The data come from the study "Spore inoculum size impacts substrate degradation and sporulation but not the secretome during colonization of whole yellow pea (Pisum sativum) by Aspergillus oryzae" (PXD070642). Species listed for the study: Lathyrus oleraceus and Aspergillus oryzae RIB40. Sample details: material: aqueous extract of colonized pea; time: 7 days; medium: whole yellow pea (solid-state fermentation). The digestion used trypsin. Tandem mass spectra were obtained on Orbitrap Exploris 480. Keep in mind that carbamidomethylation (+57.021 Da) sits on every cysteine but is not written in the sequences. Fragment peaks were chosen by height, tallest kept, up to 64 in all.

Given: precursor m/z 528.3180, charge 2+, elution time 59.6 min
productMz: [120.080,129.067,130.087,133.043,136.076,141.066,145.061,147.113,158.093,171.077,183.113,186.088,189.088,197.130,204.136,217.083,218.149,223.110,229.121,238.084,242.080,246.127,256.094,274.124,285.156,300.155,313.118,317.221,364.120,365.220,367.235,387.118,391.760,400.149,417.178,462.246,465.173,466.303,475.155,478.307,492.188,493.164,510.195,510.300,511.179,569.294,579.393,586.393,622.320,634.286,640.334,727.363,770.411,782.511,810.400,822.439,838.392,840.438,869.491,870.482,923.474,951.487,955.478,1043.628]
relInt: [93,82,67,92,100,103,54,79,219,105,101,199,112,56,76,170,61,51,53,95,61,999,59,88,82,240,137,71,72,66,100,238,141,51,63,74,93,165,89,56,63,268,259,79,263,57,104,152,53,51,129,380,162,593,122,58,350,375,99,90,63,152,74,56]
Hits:
* CIPVGLVIGK (98%)
PTMs: only the fixed ones
Formula: C48H86N12O12S
Calculated mass: 1054.6209 Da
Precursor error: +0.5 ppm
Intensity explained: 29%
Bond coverage: 5 of 9
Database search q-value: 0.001
Organism: Pisum sativum
Neutral mass: 1054.621 Da
Order not shown by the fragments: C1-I2, P3-V4, G5-V7
Peak labels: {"y1-NH3": 130.087, "a1": 133.043, "y1": 147.113, "y2": 204.136, "a2": 246.127, "b2": 274.124, "y3": 317.221, "internal IPVG": 367.235, "y8++": 391.760, "internal PVGLV": 466.303, "y6": 586.393, "y8": 782.511}